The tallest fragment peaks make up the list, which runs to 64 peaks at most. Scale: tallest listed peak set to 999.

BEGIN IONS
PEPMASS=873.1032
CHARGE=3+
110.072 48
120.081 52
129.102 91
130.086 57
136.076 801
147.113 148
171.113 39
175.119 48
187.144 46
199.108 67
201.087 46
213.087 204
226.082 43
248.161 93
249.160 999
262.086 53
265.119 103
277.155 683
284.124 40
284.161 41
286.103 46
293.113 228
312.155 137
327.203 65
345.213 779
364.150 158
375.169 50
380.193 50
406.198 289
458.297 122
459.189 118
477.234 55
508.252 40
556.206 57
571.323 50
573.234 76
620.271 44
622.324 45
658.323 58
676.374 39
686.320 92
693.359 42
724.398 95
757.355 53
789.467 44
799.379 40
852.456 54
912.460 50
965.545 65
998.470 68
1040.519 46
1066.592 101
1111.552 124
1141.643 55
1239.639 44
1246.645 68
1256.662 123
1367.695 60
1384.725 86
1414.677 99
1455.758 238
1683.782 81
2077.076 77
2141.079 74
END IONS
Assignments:
- 147.113: y1 +K
- 248.161: y2 +T
- 345.213: y3 +P
- 458.297: y4 +I
- 724.398: y6 +HE
- 852.456: y7 +Q
- 965.545: y8 +L
- 1066.592: y9 +T
- 1256.662: y10 +W(kyn)
- 1384.725: y11 +Q
- 1455.758: y12 +A
- 2141.079: y18
- 277.155: b2 +IY
- 406.198: b3 +E
- 477.234: b4 +A
- 129.102: y1-H2O
- 130.086: y1-NH3
- 327.203: y3-H2O
- 1239.639: y10-NH3
- 1367.695: y11-NH3
- 2077.076: y18-CH4SO
- 249.160: a2
- 171.113: int(PT-CO)
- 199.108: int(PT)
- 201.087: int(EA)
- 213.087: int(PD)
- 262.086: int(M(ox)N)
- 265.119: int(YE-CO)
- 284.124: int(APD)
- 293.113: int(YE)
- 312.155: int(PDV)
- 364.150: int(YEA)
- 375.169: int(M(ox)NL)
- 380.193: int(HEI)
- 459.189: int(PDVM(ox))
- 508.252: int(LQHE)
- 573.234: int(PDVM(ox)N)
- 686.320: int(PDVM(ox)NL)
- 110.072: imm(H)
- 136.076: imm(Y)
Assignment: IYEAPDVM(ox)NLAQW(kyn)TLQHEIPTK
Confidence in the match: 85%
PTMs: oxidation on M8 and oxidation to kynurenine on W13 | Calculated mass: 2616.2894 Da | Explained intensity: 83% | Backbone bonds with an ion: 14 of 21

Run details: Organisms in this study: Spodoptera frugiperda and Trichoplusia ni. Experimental condition: strain: Sf21; material: cells; extract: tryptic peptides, high pH reversed-phase prefractionated; method: MaxQuant Andromeda peak list, HCD FTMS. Proteins were subjected to digestion with trypsin. Multiply charged fragments may be listed at their singly charged m/z, since the data were charge-deconvoluted.